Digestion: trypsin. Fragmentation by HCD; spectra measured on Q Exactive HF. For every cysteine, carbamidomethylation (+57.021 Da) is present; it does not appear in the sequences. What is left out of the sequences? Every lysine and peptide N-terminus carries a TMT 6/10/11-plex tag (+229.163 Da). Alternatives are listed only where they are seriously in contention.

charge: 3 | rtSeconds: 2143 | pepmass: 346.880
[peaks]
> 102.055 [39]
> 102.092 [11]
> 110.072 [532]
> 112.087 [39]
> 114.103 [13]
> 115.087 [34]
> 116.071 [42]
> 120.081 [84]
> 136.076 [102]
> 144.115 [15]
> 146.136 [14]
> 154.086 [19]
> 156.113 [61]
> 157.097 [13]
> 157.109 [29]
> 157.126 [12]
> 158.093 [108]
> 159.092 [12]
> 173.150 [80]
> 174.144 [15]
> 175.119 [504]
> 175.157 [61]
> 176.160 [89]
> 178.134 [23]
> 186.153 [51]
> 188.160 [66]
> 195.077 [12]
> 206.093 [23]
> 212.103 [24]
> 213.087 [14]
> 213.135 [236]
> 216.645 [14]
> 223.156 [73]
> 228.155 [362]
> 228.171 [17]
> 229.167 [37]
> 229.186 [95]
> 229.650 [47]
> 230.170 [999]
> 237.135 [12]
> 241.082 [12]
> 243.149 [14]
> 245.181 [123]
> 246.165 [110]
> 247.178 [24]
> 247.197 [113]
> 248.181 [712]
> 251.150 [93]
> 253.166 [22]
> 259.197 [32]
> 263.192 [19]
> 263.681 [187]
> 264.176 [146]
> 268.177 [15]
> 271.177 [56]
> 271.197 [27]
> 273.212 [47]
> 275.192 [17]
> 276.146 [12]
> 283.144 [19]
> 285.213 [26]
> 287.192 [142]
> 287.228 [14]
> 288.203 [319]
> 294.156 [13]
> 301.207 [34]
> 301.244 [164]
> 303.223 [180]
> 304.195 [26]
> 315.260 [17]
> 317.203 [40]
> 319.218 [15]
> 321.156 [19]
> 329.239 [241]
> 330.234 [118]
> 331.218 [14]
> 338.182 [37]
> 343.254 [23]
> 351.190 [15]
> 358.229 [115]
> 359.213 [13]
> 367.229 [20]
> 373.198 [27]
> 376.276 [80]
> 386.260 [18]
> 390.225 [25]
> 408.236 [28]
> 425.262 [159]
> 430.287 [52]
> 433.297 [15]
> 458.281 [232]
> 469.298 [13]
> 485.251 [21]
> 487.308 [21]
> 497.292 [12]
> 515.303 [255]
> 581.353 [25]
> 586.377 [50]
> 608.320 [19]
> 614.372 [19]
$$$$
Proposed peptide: VEGVHLR - near certain, 98%
Modified residues: only the fixed ones | Monoisotopic mass: 1037.6185 Da | Matched intensity: 49% | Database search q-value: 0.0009 | Precursor neutral mass: 1037.618 Da
Assignments: 102.06 [imm. E], 110.07 [imm. H], 112.09 [imm. R-NH3], 157.11 [y1-H2O], 158.09 [y1-NH3], 175.12 [y1], 213.14 [y3 2+], 230.17 [whole tag], 271.18 [y2-NH3], 288.20 [y2], 294.16 [GVH internal], 301.24 [a1], 329.24 [b1], 408.24 [y3-NH3], 425.26 [y3], 430.29 [a2], 458.28 [b2], 487.31 [a3], 497.29 [b3-H2O], 515.30 [b3], 581.35 [y5], 586.38 [a4], 614.37 [b4]